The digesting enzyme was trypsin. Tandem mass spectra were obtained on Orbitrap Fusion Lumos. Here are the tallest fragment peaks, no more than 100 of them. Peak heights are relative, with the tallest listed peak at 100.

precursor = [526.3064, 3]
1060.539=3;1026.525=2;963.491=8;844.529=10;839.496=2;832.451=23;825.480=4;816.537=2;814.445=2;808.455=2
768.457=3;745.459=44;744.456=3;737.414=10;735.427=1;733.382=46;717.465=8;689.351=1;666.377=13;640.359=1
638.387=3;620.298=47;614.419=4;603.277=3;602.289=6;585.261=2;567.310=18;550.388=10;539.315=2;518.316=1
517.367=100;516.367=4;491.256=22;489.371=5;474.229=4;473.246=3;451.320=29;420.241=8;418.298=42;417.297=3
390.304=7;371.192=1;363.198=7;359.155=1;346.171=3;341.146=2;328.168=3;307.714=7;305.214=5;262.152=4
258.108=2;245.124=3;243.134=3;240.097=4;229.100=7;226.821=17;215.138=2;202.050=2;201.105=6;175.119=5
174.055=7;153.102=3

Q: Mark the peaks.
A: 175.119 is y(1), 262.152 is y(2), 363.198 is y(3), 491.256 is y(4), 620.298 is y(5), 733.382 is y(6), 832.451 is y(7), 963.491 is y(8), 1060.539 is y(9), 418.298 is b(1), 517.367 is b(2), 614.419 is b(3), 745.459 is b(4), 844.529 is b(5), 245.124 is y(2)-NH3, 346.171 is y(3)-NH3, 473.246 is y(4)-H2O, 474.229 is y(4)-NH3, 602.289 is y(5)-H2O, 603.277 is y(5)-NH3, 814.445 is y(7)-H2O, 390.304 is a(1), 489.371 is a(2), 717.465 is a(4), 816.537 is a(5), 201.105 is int PM-CO, 215.138 is int IE-CO, 229.100 is int PM, 240.097 is int EQ-H2O, 243.134 is int IE, 258.108 is int EQ, 328.168 is int VPM, 341.146 is int EQT-H2O, 359.155 is int EQT, 371.192 is int IEQ, 305.214 is whole tag

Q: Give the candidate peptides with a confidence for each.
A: (+304.21)-LVPMVIEQTSR [very high]

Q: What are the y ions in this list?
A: y1, y2, y3, y4, y5, y6, y7, y8 and y9.